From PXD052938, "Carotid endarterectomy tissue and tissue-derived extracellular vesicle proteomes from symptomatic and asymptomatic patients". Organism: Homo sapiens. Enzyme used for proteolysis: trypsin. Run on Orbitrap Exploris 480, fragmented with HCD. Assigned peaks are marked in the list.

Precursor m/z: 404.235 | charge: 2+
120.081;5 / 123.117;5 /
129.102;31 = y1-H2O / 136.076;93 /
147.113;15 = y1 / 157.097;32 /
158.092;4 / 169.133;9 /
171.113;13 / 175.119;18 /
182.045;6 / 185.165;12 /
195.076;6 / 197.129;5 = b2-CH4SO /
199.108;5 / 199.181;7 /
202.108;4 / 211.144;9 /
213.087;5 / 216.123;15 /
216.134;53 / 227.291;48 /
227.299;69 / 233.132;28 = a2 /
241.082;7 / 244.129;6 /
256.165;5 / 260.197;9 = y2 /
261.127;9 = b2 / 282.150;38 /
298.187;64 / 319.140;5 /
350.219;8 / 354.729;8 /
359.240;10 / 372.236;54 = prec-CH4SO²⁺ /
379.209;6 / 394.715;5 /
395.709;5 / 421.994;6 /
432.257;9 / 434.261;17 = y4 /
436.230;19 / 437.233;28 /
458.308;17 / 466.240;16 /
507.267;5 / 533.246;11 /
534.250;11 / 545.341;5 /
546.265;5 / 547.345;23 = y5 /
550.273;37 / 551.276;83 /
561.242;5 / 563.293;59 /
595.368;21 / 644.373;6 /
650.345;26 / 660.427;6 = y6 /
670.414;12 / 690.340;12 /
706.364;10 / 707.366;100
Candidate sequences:
  M(ox)LISSIK | probable, 90%
Mods: oxidation on M1 | Formula: C35H66N8O11S | Monoisotopic mass: 806.4572 Da | Bond coverage: 5 of 6 | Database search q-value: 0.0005 | Neutral mass: 806.455 Da
Looks chimeric with: VGVNGFGR (2+), giving b2 157.097, y1 175.119, b3 256.165, y3 379.209, y4 436.230, y5 550.273, y7 706.364